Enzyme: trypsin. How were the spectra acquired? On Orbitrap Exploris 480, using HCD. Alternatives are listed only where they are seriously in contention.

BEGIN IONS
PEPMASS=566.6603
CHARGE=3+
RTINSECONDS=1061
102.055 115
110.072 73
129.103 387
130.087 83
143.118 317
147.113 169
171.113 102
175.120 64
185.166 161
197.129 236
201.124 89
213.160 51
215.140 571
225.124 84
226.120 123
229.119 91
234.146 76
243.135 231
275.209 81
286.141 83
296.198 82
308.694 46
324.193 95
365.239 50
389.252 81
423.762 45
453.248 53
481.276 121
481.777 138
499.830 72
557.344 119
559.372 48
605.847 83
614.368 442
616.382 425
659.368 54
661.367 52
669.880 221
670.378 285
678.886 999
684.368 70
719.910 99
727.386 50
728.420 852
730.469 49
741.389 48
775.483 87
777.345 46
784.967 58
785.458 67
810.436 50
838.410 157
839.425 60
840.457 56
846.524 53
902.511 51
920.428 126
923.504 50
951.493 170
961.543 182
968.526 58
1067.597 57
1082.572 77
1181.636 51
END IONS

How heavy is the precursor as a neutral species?
1696.959 Da, from (m/z − 1.00728) × 3.

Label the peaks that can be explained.
147.113 = y1 +K, 275.209 = y2 +K, 389.252 = y3 +N, 616.382 = y6 +GGI, 308.694 = y6 2+, 365.239 = y7 2+ +I, 499.830 = y9 2+ +RI, 557.344 = y10 2+ +D, 614.368 = y11 2+ +N, 678.886 = y12 2+ +E, 728.420 = y13 2+ +V, 784.967 = y14 2+ +L, 243.135 = b2 +EL, 129.103 = y1-H2O, 130.087 = y1-NH3, 605.847 = y11-NH3 2+, 669.880 = y12-H2O 2+, 670.378 = y12-NH3 2+, 719.910 = y13-NH3 2+, 225.124 = b2-H2O, 324.193 = b3-H2O, 838.410 = b7-H2O, 951.493 = b8-H2O, 102.055 = a1, 215.140 = a2, 143.118 = internal IG-CO, 171.113 = internal IG, 185.166 = internal LV-CO, 201.124 = internal VE-CO, 213.160 = internal LV, 229.119 = internal VE

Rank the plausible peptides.
1. ELVENDRIIGGINKK	99%

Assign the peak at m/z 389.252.
That's y3 at m/z 389.252, in other words the last 3 residues (NKK), charge 1+.

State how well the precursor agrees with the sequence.
Since the calculated m/z is 566.6563, the error works out to +7.0 ppm.

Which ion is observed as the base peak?
The ion at m/z 678.886 is y12 2+, corresponding to the last 12 residues (ENDRIIGGINKK), charge 2+.